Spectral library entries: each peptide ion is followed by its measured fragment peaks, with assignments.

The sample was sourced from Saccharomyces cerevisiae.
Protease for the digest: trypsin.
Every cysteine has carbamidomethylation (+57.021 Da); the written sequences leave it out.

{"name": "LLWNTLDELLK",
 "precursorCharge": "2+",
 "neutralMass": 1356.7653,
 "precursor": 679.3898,
 "moz": [130.086,136.075,138.829,141.102,147.111,159.091,164.994,170.059,178.187,187.087,199.180,200.102,209.618,214.097,216.097,227.175,239.600,243.134,260.199,284.103,301.130,319.161,358.158,489.239,502.328,549.283,617.355,730.428,831.483,928.502,945.524,950.469,1114.591,1131.599,1243.666],
 "intensity": [151,72,80,122,234,989,92,85,96,115,950,107,86,135,118,313,89,116,103,202,103,121,142,100,205,239,191,274,467,198,878,159,174,1000,107],
 "ion": ["y1-NH3+","","","","y1+","W immonium","","","","","a2+","","","","int. NT","b2+","","int. EL","y2+","","int. WN","","int. LDE","","y4+","","y5+","y6+","y7+","y8-NH3+","y8+","","y9-NH3+","y9+",""]}
Probability correct: 0.99